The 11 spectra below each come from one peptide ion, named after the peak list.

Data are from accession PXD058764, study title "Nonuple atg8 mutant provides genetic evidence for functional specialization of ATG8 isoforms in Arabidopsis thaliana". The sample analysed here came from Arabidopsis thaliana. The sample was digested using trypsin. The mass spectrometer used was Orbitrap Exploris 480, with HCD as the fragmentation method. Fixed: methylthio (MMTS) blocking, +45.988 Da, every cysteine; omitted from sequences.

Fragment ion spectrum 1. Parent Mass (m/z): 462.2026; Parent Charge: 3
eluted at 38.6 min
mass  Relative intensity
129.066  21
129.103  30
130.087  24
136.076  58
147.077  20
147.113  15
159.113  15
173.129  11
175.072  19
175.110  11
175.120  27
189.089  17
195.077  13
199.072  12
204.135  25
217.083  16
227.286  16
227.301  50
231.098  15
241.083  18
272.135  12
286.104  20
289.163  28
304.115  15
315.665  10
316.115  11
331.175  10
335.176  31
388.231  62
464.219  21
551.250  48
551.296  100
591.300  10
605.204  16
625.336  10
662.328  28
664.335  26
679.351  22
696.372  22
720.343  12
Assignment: SSEADDTQYVNR
Chance of being right: 0.99
Theoretical neutral mass: 1383.5903 Da; Bonds covered: 8 of 11; Neutral mass: 1383.586 Da; Stretches of unproven order: A4-D6
Fragment matches:
- immonium Y, 136.076
- a2+, 147.077
- b2+, 175.072
- y1+, 175.120
- int. SE-CO, 189.089
- int. SE-H2O, 199.072
- int. SE, 217.083
- y2-NH3+, 272.135
- b3-H2O+, 286.104
- y2+, 289.163
- b3+, 304.115
- int. EAD, 316.115
- y3+, 388.231
- y4+, 551.296
- b6+, 605.204
- y5-NH3+, 662.328
- y5+, 679.351

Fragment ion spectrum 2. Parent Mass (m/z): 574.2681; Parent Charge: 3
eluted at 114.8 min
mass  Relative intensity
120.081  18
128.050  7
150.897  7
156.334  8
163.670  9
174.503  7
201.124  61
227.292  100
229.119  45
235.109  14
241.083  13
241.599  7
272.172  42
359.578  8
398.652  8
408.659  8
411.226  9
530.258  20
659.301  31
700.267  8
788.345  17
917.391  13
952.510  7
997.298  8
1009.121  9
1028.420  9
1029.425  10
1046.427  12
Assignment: DLLSFVEEEEEEPR
Chance of being right: 0.99
Theoretical neutral mass: 1719.7839 Da; Bonds covered: 7 of 13; Neutral mass: 1719.782 Da; Stretches of unproven order: D1-L2, L3-V6, P13-R14
Fragment matches:
- immonium F, 120.081
- a2+, 201.124
- b2+, 229.119
- int. SF, 235.109
- y2+, 272.172
- b4-H2O+, 411.226
- y4+, 530.258
- y5+, 659.301
- y6+, 788.345
- y7+, 917.391
- y8-H2O+, 1028.420
- y8-H2O+ 13C, 1029.425
- y8+, 1046.427

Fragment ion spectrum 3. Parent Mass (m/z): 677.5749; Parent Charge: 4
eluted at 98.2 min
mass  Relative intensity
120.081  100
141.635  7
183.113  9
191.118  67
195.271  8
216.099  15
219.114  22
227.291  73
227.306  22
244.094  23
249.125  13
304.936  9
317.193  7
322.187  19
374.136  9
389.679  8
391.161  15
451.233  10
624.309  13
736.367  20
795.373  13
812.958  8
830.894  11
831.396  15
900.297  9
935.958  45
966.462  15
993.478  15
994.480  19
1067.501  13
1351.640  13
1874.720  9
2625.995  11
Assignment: AFNEFLDPLAHTHFTTEGEVEFR
Chance of being right: 0.99
Theoretical neutral mass: 2706.2714 Da; Bonds covered: 11 of 22; Neutral mass: 2706.270 Da; Stretches of unproven order: A1-F2, N3-L6, P8-L9, H11-T12, H13-F14, T16-E17, G18-V20, F22-R23
Fragment matches:
- immonium F, 120.081
- a2+, 191.118
- int. NE-CO, 216.099
- b2+, 219.114
- int. NE, 244.094
- int. FT, 249.125
- y2+, 322.187
- int. FNE, 391.161
- y3+, 451.233
- y16+++, 624.309
- y6+, 736.367
- y13++, 795.373
- y14++, 830.894
- y14++ 13C, 831.396
- y16++, 935.958
- y8+, 966.462
- y17++, 993.478
- y9+, 1067.501
- y11+, 1351.640

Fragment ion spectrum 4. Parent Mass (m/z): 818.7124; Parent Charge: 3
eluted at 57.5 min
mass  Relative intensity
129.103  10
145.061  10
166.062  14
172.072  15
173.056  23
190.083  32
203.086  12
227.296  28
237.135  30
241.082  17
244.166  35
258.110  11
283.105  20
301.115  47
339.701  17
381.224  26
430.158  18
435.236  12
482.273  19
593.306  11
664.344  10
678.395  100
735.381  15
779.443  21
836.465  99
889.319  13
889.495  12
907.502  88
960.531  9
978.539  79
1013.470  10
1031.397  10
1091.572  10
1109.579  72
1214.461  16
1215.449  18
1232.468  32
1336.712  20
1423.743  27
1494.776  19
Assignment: DGQEEDNTAASGGIMAAGTPVTHPK
Chance of being right: 0.99
Theoretical neutral mass: 2453.1129 Da; Bonds covered: 17 of 24; Neutral mass: 2453.115 Da; Stretches of unproven order: D1-G2, E5-T8, P20-V21, P24-K25
Fragment matches:
- y1-H2O+, 129.103
- a2+, 145.061
- b2+, 173.056
- int. MA, 203.086
- y2+, 244.166
- int. QE, 258.110
- b3-H2O+, 283.105
- b3+, 301.115
- y6++, 339.701
- y3+, 381.224
- b4+, 430.158
- int. PVTH, 435.236
- y4+, 482.273
- y6+, 678.395
- y7+, 779.443
- y8+, 836.465
- b8+, 889.319
- y9-H2O+, 889.495
- y9+, 907.502
- y10-H2O+, 960.531
- y10+, 978.539
- b10+, 1031.397
- y11-H2O+, 1091.572
- y11+, 1109.579
- b13-H2O+, 1214.461
- b13-NH3+, 1215.449
- b13+, 1232.468
- y14+, 1336.712
- y15+, 1423.743
- y16+, 1494.776

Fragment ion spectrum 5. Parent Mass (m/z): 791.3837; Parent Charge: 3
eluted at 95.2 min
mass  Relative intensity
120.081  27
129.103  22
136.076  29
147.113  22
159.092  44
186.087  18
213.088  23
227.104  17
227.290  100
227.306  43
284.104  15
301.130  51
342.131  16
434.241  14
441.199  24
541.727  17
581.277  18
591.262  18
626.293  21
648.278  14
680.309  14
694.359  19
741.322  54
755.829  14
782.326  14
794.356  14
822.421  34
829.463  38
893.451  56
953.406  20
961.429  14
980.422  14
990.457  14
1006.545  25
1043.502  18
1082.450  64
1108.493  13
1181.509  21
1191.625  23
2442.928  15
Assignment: YHPEVDPDEVNALAQLM[Oxidation]TWK
Chance of being right: 0.90
Theoretical neutral mass: 2371.1154 Da; Bonds covered: 14 of 19; Neutral mass: 2371.129 Da; Stretches of unproven order: Y1-H2, P3-V5, P7-D8, T18-W19
Fragment matches:
- y1-H2O+, 129.103
- immonium Y, 136.076
- y1+, 147.113
- immonium W, 159.092
- int. NA, 186.087
- int. DP, 213.088
- int. PE, 227.104
- b2+, 301.130
- int. PDE, 342.131
- y3+, 434.241
- int. PEVD, 441.199
- b9++, 541.727
- y4+, 581.277
- b10++, 591.262
- b5+, 626.293
- b11++, 648.278
- y5+, 694.359
- b6+, 741.322
- y6+, 822.421
- y7-CH4SO+, 829.463
- y7+, 893.451
- b8+, 953.406
- b17-NH3++, 961.429
- y8+, 1006.545
- b9+, 1082.450
- b10+, 1181.509
- y10+, 1191.625

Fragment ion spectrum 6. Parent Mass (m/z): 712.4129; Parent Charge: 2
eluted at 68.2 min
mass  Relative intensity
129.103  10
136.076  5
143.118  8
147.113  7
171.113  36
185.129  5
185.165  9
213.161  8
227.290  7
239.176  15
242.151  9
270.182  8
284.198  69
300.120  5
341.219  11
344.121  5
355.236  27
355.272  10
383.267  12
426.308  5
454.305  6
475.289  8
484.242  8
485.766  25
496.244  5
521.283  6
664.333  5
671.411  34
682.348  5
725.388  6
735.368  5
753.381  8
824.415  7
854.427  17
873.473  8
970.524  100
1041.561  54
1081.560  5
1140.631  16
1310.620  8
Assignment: VALVAPSDPVSVAAK
Chance of being right: 0.99
Theoretical neutral mass: 1422.8082 Da; Bonds covered: 8 of 14; Neutral mass: 1422.811 Da; Stretches of unproven order: V1-A2, S7-D8, P9-V10, S11-A14
Fragment matches:
- y1-H2O+, 129.103
- a2+, 143.118
- y1+, 147.113
- b2+, 171.113
- int. AL, 185.129
- int. LV-CO, 185.165
- int. LV, 213.161
- int. VAA, 242.151
- b3+, 284.198
- int. PSD, 300.120
- int. ALVA, 355.236
- a4+, 355.272
- b4+, 383.267
- a5+, 426.308
- b5+, 454.305
- y5+, 475.289
- y10++, 485.766
- int. PSDPV, 496.244
- y11++, 521.283
- y7+, 671.411
- y9+, 873.473
- y10+, 970.524
- y11+, 1041.561
- y12+, 1140.631

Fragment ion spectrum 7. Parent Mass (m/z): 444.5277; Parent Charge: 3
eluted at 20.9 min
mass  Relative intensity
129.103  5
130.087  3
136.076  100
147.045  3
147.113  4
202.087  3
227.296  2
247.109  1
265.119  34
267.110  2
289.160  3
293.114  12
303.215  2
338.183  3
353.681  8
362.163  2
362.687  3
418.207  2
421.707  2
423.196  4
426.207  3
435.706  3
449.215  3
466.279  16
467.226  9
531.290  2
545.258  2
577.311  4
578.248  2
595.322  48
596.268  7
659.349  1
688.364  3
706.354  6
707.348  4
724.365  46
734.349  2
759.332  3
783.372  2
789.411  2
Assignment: HEAFTHM[Oxidation]EGEK
Chance of being right: 0.90
Theoretical neutral mass: 1330.5612 Da; Bonds covered: 3 of 10; Neutral mass: 1330.561 Da; Stretches of unproven order: H1-E2, A3-H6, M7-E10
Fragment matches:
- y1-H2O+, 129.103
- y1-NH3+, 130.087
- y1+, 147.113
- b2+, 267.110
- b6++, 362.163
- parent-CH4SO+++, 423.196
- y5-CH4SO+, 545.258

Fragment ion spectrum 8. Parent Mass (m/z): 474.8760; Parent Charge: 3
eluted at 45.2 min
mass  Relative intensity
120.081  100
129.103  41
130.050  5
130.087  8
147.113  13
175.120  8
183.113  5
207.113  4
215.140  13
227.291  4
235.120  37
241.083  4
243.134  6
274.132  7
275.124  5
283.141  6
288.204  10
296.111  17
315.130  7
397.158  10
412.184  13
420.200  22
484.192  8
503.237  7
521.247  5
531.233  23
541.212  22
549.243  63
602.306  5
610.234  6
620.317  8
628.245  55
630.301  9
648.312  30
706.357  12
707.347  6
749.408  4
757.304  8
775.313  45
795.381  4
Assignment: HPGQEVFSGSTCK
Chance of being right: 0.99
Theoretical neutral mass: 1421.6068 Da; Bonds covered: 10 of 12; Neutral mass: 1421.606 Da; Stretches of unproven order: H1-P2, G3-Q4
Fragment matches:
- immonium F, 120.081
- y1-H2O+, 129.103
- y1-NH3+, 130.087
- y1+, 147.113
- b2+, 235.120
- b3-H2O+, 274.132
- b5++, 275.124
- int. PGQ, 283.141
- y2+, 296.111
- int. GQE, 315.130
- y3+, 397.158
- int. PGQE, 412.184
- b4+, 420.200
- y4+, 484.192
- a5+, 521.247
- b5-H2O+, 531.233
- y5+, 541.212
- b5+, 549.243
- y6-H2O+, 610.234
- a6+, 620.317
- y6+, 628.245
- b6-H2O+, 630.301
- b6+, 648.312
- y7-H2O+, 757.304
- y7+, 775.313
- b7+, 795.381

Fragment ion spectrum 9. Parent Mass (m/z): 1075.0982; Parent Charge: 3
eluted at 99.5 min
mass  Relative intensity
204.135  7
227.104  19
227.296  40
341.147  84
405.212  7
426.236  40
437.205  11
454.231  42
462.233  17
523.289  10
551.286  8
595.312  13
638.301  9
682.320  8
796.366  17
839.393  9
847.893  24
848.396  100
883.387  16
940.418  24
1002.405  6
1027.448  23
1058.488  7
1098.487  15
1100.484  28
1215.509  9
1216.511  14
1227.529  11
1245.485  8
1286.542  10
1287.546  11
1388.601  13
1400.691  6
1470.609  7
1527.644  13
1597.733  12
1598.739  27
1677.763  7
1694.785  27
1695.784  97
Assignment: GGSGGSHGGGSGFGGESGGSYGGGEEASGSGGGYGGGSGK
Chance of being right: 0.90
Theoretical neutral mass: 3222.2743 Da; Bonds covered: 14 of 39; Neutral mass: 3222.273 Da; Stretches of unproven order: G1-F13, G14-E16, S17-Y21, G23-E25, G33-Y34, G36-S38, G39-K40
Fragment matches:
- y2+, 204.135
- y5+, 405.212
- y6+, 462.233
- y8+, 682.320
- y10+, 796.366
- y11+, 883.387
- y12+, 940.418
- b13+, 1002.405
- y13+, 1027.448
- y14+, 1098.487
- y15+, 1227.529
- b16+, 1245.485
- y18+, 1470.609
- y19+, 1527.644

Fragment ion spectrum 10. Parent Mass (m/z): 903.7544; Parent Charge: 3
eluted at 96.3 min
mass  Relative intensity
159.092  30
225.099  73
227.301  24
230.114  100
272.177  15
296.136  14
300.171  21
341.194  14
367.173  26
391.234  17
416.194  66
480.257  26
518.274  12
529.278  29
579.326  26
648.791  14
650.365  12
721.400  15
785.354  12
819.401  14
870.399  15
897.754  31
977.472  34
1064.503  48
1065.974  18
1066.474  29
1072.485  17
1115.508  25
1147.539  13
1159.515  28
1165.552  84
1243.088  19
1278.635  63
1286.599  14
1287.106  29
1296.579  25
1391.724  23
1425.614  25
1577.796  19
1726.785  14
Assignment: HSAALVAACISTIEHSTWNESNHGK
Chance of being right: 0.99
Theoretical neutral mass: 2708.2435 Da; Bonds covered: 16 of 24; Neutral mass: 2708.241 Da; Stretches of unproven order: S11-I13, T17-W18, N19-N22, H23-K25
Fragment matches:
- immonium W, 159.092
- b2+, 225.099
- int. SAA, 230.114
- b3+, 296.136
- y3+, 341.194
- b4+, 367.173
- b5+, 480.257
- b6+, 579.326
- y11++, 648.791
- b7+, 650.365
- b8+, 721.400
- y7+, 785.354
- b16++, 819.401
- b9+, 870.399
- parent-H2O+++, 897.754
- y19++, 1065.974
- y19++ 13C, 1066.474
- y9+, 1072.485
- y20++, 1115.508
- y10+, 1159.515
- y23++, 1243.088
- y24++, 1286.599
- y24++ 13C, 1287.106
- y11+, 1296.579
- y12+, 1425.614
- y15+, 1726.785

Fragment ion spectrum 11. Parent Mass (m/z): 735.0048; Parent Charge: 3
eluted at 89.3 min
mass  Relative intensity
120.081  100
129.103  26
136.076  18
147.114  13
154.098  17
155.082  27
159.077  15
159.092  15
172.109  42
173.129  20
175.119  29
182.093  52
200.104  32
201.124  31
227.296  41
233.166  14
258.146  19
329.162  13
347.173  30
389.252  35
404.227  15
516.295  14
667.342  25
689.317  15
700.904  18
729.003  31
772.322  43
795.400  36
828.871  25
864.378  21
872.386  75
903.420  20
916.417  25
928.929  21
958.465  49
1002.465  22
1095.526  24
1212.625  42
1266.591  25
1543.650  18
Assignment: QAFLSLCQGNHYQYDTLR
Chance of being right: 0.99
Theoretical neutral mass: 2201.9986 Da; Bonds covered: 12 of 17; Neutral mass: 2201.993 Da; Stretches of unproven order: Q1-A2, C7-Q8, G9-N10, Y14-D15, T16-L17
Fragment matches:
- immonium F, 120.081
- immonium Y, 136.076
- a2+, 172.109
- int. LS-CO, 173.129
- y1+, 175.119
- b2-H2O+, 182.093
- b2+, 200.104
- int. LS, 201.124
- b3-H2O+, 329.162
- b3+, 347.173
- y3+, 389.252
- y5+, 667.342
- y11-NH3++, 689.317
- parent-H2O+++, 729.003
- y12++, 772.322
- y6+, 795.400
- y13++, 828.871
- y14++, 872.386
- y15++, 928.929
- y7+, 958.465
- y16++, 1002.465
- y8+, 1095.526
- y10+, 1266.591
- y12+, 1543.650